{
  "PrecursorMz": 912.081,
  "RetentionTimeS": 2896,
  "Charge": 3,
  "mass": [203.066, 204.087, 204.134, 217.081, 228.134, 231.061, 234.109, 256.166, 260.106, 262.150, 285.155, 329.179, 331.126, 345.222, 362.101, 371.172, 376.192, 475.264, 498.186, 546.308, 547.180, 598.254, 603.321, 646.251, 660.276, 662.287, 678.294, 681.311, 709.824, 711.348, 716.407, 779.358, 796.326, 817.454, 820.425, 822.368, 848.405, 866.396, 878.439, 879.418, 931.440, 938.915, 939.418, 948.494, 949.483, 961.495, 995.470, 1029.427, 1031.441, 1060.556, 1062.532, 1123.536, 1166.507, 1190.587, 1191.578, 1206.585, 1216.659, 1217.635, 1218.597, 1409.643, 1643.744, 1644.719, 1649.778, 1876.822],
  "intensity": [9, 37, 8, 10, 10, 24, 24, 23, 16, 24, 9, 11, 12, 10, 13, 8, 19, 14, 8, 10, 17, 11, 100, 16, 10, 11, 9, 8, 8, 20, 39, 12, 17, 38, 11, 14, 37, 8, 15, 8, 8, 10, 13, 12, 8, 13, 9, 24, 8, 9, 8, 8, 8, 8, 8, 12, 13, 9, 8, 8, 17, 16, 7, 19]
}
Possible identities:
1) DDMQGVVLPAHYEIHPWSYFDSQ | probable, 90%
Calculated monoisotopic mass: 2733.2170 Da
Matched intensity: 29%
Bonds covered: 8 of 22
Protein's organism: Drosophila melanogaster
Precursor neutral mass: 2733.221 Da
Termini: one end was not made by the enzyme
Residues the ladder does not order: Q4-G5, P9-H15, P16-D21, S22-Q23
Fragment assignments: y2+ at 234.11 | y8+ at 1029.43 | y15+ at 1876.82 | y15++ at 938.92 | y16++ at 995.47 | b2+ at 231.06 | b3+ at 362.10 | b5+ at 547.18 | b6+ at 646.25 | y2-NH3+ at 217.08 | y3-H2O+ at 331.13 | a2+ at 203.07 | int GVV at 256.17 | int QGV at 285.16 | int PWS at 371.17 | int PAHYEI at 711.35 | int PWSYFD at 796.33 | y15++ isotope at 939.42

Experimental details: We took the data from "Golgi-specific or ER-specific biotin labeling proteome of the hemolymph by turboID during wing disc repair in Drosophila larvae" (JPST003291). The sample analysed here came from Drosophila melanogaster. Conditions of this sample: material: larval hemolymph; genotype: fat body Mgat2-V5-TurboID (Golgi-targeted); treatment: wing disc ablation. Digestion of the proteins employed trypsin. Instrument: Q Exactive; fragmentation: HCD.